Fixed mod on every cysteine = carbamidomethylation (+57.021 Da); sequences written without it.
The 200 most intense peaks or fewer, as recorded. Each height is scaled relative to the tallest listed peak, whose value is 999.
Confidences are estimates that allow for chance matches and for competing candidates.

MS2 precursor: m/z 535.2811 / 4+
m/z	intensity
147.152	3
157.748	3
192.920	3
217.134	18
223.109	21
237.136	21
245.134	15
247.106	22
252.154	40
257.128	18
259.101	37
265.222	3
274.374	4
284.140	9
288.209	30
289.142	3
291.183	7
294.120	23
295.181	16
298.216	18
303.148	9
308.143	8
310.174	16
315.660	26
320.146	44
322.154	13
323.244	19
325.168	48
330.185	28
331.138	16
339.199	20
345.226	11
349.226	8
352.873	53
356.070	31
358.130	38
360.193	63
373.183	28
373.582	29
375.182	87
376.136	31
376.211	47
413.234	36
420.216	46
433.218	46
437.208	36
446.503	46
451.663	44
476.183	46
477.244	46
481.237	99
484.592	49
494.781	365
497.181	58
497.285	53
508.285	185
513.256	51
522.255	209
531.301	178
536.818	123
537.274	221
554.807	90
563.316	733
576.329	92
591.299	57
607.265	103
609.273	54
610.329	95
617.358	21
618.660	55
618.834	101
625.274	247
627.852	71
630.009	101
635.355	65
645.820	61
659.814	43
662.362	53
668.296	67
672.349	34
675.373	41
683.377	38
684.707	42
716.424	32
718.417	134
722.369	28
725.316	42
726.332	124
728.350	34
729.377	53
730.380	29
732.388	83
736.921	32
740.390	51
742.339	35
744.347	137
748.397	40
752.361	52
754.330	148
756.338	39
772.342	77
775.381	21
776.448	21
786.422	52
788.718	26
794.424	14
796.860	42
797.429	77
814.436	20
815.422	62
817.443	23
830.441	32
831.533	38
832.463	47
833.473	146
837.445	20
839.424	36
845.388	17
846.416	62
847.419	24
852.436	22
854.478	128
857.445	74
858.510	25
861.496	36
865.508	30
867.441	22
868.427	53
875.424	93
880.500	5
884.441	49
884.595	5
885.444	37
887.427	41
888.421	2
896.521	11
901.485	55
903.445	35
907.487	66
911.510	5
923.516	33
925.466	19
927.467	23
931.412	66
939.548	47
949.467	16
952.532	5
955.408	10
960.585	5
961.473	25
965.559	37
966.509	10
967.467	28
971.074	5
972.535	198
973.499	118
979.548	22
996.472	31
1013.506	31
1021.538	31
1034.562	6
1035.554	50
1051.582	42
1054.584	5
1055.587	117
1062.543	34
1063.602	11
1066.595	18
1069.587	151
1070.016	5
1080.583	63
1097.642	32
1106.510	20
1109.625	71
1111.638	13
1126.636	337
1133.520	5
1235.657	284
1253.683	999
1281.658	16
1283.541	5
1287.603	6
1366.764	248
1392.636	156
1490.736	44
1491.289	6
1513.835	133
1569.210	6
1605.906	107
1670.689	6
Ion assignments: 508.285 is y4 | 832.463 is y7 | 494.781 is y8++ | 563.316 is y9++ | 1253.683 is y10 | 1366.764 is y11 | 1513.835 is y12 | 630.009 is y14+++ | 625.274 is b4 | 772.342 is b5 | 554.807 is y9-NH3++ | 618.834 is y10-NH3++ | 675.373 is y11-NH3++ | 607.265 is b4-H2O | 754.330 is b5-H2O | 996.472 is b7-NH3 | 1133.520 is b8-NH3 | 973.499 is b15-H2O++ | 223.109 is a2 | 744.347 is a5
Hits:
1. SYRW[Dioxidation]FLQHRPQVGYIR	probable
Formula: C99H144N30O24
Precursor mass error: -0.8 ppm
Observed mass: 2137.095 Da
Order not fixed by the main ion series: S1-Y2, R3-W4, P10-V12, G13-R16

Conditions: Biological source: Homo sapiens. Enzyme: trypsin. What were the spectra measured on? maXis.